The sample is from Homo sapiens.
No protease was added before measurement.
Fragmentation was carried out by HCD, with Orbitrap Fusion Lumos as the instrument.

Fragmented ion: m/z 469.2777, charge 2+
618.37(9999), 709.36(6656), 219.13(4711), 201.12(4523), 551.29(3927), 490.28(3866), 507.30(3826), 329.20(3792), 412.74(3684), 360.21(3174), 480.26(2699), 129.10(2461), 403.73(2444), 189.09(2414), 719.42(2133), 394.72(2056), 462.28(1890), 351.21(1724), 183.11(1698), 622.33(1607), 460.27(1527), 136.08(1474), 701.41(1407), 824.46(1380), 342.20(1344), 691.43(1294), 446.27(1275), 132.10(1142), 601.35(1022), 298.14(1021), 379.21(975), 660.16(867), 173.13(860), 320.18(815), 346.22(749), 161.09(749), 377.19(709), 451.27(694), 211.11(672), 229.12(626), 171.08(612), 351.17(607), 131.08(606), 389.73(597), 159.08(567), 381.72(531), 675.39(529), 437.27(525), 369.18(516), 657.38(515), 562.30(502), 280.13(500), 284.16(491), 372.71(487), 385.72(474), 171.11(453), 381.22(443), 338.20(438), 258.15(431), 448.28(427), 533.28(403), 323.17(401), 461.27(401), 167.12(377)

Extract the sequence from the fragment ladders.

Taking the precursor at m/z 469.2777 with its charge of 2+, we get a neutral mass of 936.541 Da.

y ladder, read from the C-terminal end, beginning with water plus a proton (19.018):
y1 132.10: +113.08 = L/I
y2 219.13: +87.03 = S
y3 320.18: +101.05 = T
y4 448.28: +128.10 = K
Gap between the last y ion and the whole peptide (MH+): 489.27 = a gap, not read here

b ladder from the N-terminus, baseline proton = 1.007:
b? 377.19: +376.18 = a gap, not read here
b? 490.28: +113.09 = L/I
b? 618.37: +128.09 = K
b? 719.42: +101.05 = T
End of the b ladder to MH+ - H2O: 200.12 = a gap, perhaps L/I + S, or T + V

These singly charged ions give only part of the sequence: (376.18 Da)LKTSL. L is written for L/I.

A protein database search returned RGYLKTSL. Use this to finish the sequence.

RGY weighs 376.186, for the gap of 376.18.
Whole peptide: calculated 936.539 Da, measured 936.541.

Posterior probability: 0.98
Marked peaks:
132.10: y1+
136.08: immonium Y
161.09: internal TS-CO
171.08: internal TS-H2O
189.09: internal TS
201.12: y2-H2O+
219.13: y2+
320.18: y3+
351.21: b6-H2O++
360.21: b6++
377.19: b3+
394.72: b7-H2O++
403.73: b7++
448.28: y4+
460.27: prec-H2O++
462.28: a4+
490.28: b4+
601.35: b5-NH3+
618.37: b5+
691.43: a6+
701.41: b6-H2O+
719.42: b6+
Probably mixed in: EVSAATGRF, charge 2, m/z 469.24; its peaks: b2+ 229.12, y3+ 379.21, y4+ 480.26, y5+ 551.29, y6+ 622.33, y7+ 709.36